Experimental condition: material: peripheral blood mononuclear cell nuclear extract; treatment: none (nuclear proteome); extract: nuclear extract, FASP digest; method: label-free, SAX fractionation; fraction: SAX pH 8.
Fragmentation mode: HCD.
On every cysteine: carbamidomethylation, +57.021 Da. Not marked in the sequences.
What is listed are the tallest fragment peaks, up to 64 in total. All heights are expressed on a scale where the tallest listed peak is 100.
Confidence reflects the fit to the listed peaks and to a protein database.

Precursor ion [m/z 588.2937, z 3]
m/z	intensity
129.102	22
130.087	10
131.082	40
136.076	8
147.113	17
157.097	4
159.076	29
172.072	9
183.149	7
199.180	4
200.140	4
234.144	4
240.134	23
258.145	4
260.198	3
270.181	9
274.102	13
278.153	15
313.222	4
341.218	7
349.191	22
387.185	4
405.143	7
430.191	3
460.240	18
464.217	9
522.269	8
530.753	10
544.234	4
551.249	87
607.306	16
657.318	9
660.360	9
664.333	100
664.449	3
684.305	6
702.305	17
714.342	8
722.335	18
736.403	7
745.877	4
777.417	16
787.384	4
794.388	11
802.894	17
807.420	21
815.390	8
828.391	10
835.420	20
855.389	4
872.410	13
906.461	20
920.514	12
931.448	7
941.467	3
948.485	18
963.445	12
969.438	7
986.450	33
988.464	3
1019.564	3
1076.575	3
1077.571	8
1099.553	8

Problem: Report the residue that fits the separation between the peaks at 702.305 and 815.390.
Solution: They sit 113.085 apart, and that matches leucine or isoleucine (L/I) (residue mass 113.084).

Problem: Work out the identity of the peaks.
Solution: 147.113 -> y1, 278.153 -> y2, 349.191 -> y3, 464.217 -> y4, 551.249 -> y5, 664.333 -> y6, 777.417 -> y7, 948.485 -> y9, 745.877 -> y14++, 802.894 -> y15++, 159.076 -> b2, 702.305 -> b7, 815.390 -> b8, 872.410 -> b9, 986.450 -> b10, 129.102 -> y1-H2O, 130.087 -> y1-NH3, 931.448 -> y9-NH3, 794.388 -> y15-NH3++, 855.389 -> b9-NH3, 131.082 -> a2, 172.072 -> internal-NG, 240.134 -> internal-KE-H2O, 258.145 -> internal-KE, 274.102 -> internal-SDA, 341.218 -> internal-NII, 387.185 -> internal-ISDA, 405.143 -> internal-SDAM, 430.191 -> internal-GDKE

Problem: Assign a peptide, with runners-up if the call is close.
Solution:
#1 SANGDKEIGNIISDAMK: very high, 99%